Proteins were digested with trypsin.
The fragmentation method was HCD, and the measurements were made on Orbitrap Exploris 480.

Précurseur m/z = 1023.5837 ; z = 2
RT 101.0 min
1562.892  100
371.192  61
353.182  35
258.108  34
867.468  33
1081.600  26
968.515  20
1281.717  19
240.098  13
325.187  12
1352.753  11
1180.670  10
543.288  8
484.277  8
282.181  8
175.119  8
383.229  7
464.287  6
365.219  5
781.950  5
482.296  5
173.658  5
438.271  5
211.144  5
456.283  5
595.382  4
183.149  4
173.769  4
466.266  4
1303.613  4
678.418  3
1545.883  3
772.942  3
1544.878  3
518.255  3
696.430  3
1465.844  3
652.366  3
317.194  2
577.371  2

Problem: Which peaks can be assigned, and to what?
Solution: 1562.892: y15+, 371.192: b3+, 353.182: b3-H2O+, 258.108: b2+, 867.468: y8+, 1081.600: y10+, 968.515: y9+, 1281.717: y12+, 240.098: b2-H2O+, 325.187: PNL internal, 1352.753: y13+, 1180.670: y11+, 543.288: y5+, 484.277: b4+, 282.181: PLA internal, 175.119: y1+, 383.229: PLAT internal, 781.950: y15++, 482.296: PLATV internal, 211.144: IP internal, 456.283: a4+, 595.382: PLATVL internal, 183.149: IP-CO internal, 466.266: b4-H2O+, 1545.883: y15-H2O+ isotope, 772.942: y15-H2O++, 1544.878: y15-H2O+, 1465.844: y14+, 317.194: y3+

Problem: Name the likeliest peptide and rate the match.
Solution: EQLIPLATVLTPNLPEAAR
Match probability: 99%

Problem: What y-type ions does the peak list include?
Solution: y1, y3, y5, y8, y9, y10, y11, y12, y13, y14 and y15.

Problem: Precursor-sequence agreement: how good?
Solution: Compared with the calculated m/z (1023.5833), the error amounts to +0.4 ppm.

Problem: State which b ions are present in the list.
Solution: b2, b3 and b4.

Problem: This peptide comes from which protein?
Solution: hydroxymethylpyrimidine kinase (Pden_0042, A1AY15), residues 143 to 161.